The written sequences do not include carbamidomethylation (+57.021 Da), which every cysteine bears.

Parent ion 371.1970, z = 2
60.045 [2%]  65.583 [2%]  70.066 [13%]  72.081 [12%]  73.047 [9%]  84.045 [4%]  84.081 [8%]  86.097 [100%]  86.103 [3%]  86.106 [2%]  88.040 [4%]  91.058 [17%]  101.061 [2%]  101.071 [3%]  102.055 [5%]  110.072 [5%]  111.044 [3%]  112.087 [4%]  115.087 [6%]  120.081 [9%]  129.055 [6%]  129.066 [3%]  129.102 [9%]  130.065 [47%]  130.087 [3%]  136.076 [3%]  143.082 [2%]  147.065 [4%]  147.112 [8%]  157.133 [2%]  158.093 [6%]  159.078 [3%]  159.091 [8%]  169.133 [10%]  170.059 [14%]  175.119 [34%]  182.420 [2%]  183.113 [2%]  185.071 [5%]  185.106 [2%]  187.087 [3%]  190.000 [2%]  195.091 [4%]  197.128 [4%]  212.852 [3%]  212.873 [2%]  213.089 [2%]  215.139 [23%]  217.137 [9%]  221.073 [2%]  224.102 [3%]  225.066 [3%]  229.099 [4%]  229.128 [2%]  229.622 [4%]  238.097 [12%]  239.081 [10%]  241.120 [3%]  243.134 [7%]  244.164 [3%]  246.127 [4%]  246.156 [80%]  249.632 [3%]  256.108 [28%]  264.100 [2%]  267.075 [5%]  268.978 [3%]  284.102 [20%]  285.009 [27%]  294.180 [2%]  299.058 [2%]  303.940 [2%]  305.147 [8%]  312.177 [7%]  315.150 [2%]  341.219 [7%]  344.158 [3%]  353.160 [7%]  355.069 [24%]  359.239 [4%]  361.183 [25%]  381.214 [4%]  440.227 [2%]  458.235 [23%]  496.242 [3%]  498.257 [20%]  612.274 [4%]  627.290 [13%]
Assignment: VPPSDAR
Est. probability: 95%
PTMs: none
Molecular formula: C31H52N10O11
Monoisotopic mass: 740.3817 Da
Error: -3.0 ppm
Intensity explained: 25%
From protein: Uncharacterized protein (E030037K01Rik, Q3UPZ6)
Position in protein: 336-342
Residues the ladder does not order: V1-P2
Annotation:
175.12 y1
246.16 y2
361.18 y3
197.13 b2
294.18 b3
381.21 b4
496.24 b5
158.09 y1-NH3
229.13 y2-NH3
344.16 y3-NH3
169.13 a2
60.05 imm. S
70.07 imm. P
72.08 imm. V
88.04 imm. D
112.09 imm. R-NH3

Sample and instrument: The sample analysed here came from Mus musculus. Enzymatic digestion was performed using trypsin. Fragment spectra were generated by HCD and measured on Q Exactive HF.